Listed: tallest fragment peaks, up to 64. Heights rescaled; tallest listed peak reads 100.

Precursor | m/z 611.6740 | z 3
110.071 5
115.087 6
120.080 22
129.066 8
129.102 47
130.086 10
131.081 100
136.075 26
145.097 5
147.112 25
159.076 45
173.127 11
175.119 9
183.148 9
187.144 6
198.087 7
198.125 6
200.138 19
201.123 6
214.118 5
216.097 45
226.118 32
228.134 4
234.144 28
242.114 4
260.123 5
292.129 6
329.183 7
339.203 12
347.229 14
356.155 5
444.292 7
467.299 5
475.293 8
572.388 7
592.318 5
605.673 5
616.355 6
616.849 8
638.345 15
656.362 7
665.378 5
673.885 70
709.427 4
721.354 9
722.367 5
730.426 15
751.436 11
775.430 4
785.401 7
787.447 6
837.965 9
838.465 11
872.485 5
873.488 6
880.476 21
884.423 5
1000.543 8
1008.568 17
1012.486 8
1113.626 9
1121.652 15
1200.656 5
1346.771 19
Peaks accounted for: y1 +K at 147.11, y2 +S at 234.14, y3 +L at 347.23, y5 +YQ at 638.35, y6 +L at 751.44, y7 +E at 880.48, y8 +K at 1008.57, y9 +L at 1121.65, y11 +PQ at 1346.77, y11++ at 673.89, y12++ +L at 730.43, y13++ +N at 787.45, y14++ +T at 837.97, y15++ +A at 873.49, b2 +SA at 159.08, b3 +T at 260.12, y1-H2O at 129.10, y1-NH3 at 130.09, y10-H2O++ at 616.36, y10-NH3++ at 616.85, y11-NH3++ at 665.38, b3-H2O at 242.11, b4-H2O at 356.16, a2 at 131.08, prec-H2O+++ at 605.67, int(LS-CO) at 173.13, int(TN-H2O) at 198.09, int(PQ-CO) at 198.13, int(NL-CO) at 200.14, int(LS) at 201.12, int(TN) at 216.10, int(PQ) at 226.12, int(NL) at 228.13, int(YQ) at 292.13, int(TNL) at 329.18, int(LPQ) at 339.20, int(PQLK) at 467.30, Imm-Y at 136.08, y14++ 13C at 838.47
Plausible peptides:
- SATNLPQLKELYQLSK (99%)
Modifications: none
Molecular formula: C82H137N21O26
Monoisotopic mass: 1832.0044 Da
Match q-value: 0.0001
Protein: DNA ligase 3 (LIG3, P49916)
Position in protein: 818-833

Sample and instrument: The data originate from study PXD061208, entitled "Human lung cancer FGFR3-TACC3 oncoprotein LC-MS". The material is from Homo sapiens. The digest was prepared with trypsin. The instrument was Orbitrap Exploris 480, and the fragmentation method was HCD.